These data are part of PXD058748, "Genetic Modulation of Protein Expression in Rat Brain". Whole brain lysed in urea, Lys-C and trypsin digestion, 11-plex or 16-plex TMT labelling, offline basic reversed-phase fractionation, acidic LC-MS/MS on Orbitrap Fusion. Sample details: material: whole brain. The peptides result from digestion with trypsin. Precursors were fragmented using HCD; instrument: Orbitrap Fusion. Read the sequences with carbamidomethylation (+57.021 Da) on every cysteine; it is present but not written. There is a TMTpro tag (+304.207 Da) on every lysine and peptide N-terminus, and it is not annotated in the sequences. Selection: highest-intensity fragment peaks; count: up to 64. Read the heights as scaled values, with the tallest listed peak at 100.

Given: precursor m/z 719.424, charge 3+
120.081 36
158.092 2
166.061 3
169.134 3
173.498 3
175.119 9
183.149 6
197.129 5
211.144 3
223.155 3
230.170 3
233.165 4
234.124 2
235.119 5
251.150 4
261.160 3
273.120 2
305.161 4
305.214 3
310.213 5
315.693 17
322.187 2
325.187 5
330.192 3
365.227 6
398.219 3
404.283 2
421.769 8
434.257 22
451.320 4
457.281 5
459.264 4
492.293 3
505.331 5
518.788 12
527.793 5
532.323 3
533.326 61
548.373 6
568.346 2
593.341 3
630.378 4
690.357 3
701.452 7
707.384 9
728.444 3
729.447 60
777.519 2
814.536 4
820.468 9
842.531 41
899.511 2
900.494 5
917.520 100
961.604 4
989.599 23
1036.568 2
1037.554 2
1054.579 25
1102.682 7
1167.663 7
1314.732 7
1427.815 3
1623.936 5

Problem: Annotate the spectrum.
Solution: 120.081 Imm-F, 158.092 y1-17, 169.134 internal VP-28, 175.119 y1, 183.149 internal PL-28, 197.129 internal VP, 211.144 internal PL, 223.155 internal IH-28, 233.165 internal IF-28, 235.119 internal HP, 251.150 internal IH, 261.160 internal IF, 273.120 internal NTG, 305.161 y2-17, 305.214 tag ion, 310.213 internal PVI, 322.187 y2, 325.187 internal PLN, 398.219 internal FIH, 434.257 b1, 457.281 internal PVIF, 459.264 y8^2, 492.293 y4, 505.331 a2, 518.788 y9-18^2, 527.793 y9^2, 533.326 b2, 593.341 y5, 630.378 b3, 690.357 y6-17, 701.452 a4, 707.384 y6, 729.447 b4, 814.536 a5, 820.468 y7, 842.531 b5, 899.511 y8-18, 900.494 y8-17, 917.520 y8, 961.604 a6, 989.599 b6, 1036.568 y9-18, 1037.554 y9-17, 1054.579 y9, 1102.682 b7, 1167.663 y10, 1314.732 y11, 1427.815 y12, 1623.936 y14

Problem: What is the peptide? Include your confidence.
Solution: EVPVIFIHPLNTGLFR (secure)

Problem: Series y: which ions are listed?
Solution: y1, y2, y4, y5, y6, y7, y8, y9, y10, y11, y12 and y14.

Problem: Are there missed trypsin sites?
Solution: None were missed.

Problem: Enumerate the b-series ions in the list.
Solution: b1, b2, b3, b4, b5, b6 and b7.